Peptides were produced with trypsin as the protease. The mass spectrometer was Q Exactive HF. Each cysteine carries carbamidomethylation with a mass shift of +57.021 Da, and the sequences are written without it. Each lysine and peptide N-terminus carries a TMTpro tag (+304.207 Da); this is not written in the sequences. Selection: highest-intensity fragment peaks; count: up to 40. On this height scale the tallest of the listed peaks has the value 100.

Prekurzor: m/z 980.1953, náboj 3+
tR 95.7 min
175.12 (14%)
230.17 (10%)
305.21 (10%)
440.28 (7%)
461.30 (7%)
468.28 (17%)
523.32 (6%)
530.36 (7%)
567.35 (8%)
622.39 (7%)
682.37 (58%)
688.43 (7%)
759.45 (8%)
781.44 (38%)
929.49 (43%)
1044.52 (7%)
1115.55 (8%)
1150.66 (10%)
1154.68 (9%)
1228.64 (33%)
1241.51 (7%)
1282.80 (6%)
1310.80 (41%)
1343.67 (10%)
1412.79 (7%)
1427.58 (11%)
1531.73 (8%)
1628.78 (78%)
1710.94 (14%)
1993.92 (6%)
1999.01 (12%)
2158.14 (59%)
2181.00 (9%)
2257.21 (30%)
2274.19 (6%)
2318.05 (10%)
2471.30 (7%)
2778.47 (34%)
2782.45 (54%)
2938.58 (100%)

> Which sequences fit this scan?
YVDVPKPGMDLADTYIMFVR 0.99

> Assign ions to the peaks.
y1 175.12
y7 929.49
y8 1044.52
y9 1115.55
y10 1228.64
y11 1343.67
y13 1531.73
y14 1628.78
y16 2158.14
y17 2257.21
y19 2471.30
b1 468.28
b2 567.35
b3 682.37
b4 781.44
b6 1310.80
b10 1710.94
b15 2274.19
a1 440.28
a6 1282.80
p 2938.58
internal PK 530.36
whole tag 305.21